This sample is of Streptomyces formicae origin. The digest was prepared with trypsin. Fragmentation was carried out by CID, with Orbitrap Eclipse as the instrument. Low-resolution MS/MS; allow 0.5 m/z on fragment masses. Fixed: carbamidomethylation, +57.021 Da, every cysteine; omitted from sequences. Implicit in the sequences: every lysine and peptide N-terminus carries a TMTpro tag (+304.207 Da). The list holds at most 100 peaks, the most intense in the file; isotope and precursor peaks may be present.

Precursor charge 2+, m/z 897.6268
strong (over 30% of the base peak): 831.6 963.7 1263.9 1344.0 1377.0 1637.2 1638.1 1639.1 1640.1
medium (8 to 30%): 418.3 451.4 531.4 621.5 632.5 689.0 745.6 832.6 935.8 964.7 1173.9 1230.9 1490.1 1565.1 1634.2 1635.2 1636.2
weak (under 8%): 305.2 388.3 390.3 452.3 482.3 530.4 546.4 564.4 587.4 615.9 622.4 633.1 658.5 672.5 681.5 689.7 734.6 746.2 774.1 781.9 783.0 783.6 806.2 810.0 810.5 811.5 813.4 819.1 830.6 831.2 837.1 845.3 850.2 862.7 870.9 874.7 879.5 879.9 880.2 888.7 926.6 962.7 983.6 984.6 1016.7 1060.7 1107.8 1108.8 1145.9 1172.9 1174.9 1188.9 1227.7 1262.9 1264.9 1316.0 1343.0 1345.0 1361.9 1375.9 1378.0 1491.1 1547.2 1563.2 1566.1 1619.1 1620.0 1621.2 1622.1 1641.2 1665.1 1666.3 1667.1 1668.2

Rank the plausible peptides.
IIKPLGLK
Match probability: 0.99

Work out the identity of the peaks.
390.3: a1 | 418.3: b1 | 451.4: y1 | 452.3: y1 isotope | 531.4: b2 | 546.4: y2-H2O | 564.4: y2 | 615.9: b6^2+ | 621.5: y3 | 622.4: y3 isotope | 632.5: y6^2+ | 672.5: b7^2+ | 689.0: y7^2+ | 734.6: y4 | 831.6: y5 | 832.6: y5 isotope | 888.7: p-H2O^2+ | 935.8: a3 | 963.7: b3 | 964.7: b3 isotope | 1145.9: a5 | 1173.9: b5 | 1174.9: b5 isotope | 1230.9: b6 | 1263.9: y6 | 1264.9: y6 isotope | 1316.0: a7 | 1344.0: b7 | 1345.0: b7 isotope | 1377.0: y7 | 1378.0: y7 isotope